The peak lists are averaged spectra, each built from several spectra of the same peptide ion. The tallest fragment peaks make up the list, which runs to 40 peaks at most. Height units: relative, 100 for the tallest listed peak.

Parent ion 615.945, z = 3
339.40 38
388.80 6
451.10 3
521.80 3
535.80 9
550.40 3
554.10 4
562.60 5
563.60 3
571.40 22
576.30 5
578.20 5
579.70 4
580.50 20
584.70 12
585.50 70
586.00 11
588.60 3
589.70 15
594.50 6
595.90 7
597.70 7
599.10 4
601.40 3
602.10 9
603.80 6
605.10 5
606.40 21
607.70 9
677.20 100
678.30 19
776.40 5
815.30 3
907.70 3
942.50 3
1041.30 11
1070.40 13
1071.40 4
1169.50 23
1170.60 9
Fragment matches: y3 +M[+15.9949]ER = 451.10, y5 +PE = 677.20, y5 2+ = 339.40, y6 +V = 776.40, y6 2+ = 388.80, y9 2+ +EEY = 599.10, b8 = 1070.40, b8 2+ = 535.80, b9 +V = 1169.50, b9 2+ = 585.50, b9-H2O 2+ = 576.30, y5 iso1 = 678.30, b8 iso1 = 1071.40, b9 iso1 = 1170.60
Plausible peptides: {"VKEYEEEYVPEM[+15.9949]ER": 0.90}
Theoretical neutral mass: 1844.8138 Da

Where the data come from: The sample was taken from Schizosaccharomyces pombe. The peptide ions were fragmented by CID. Low-resolution MS/MS; allow 0.5 m/z on fragment masses.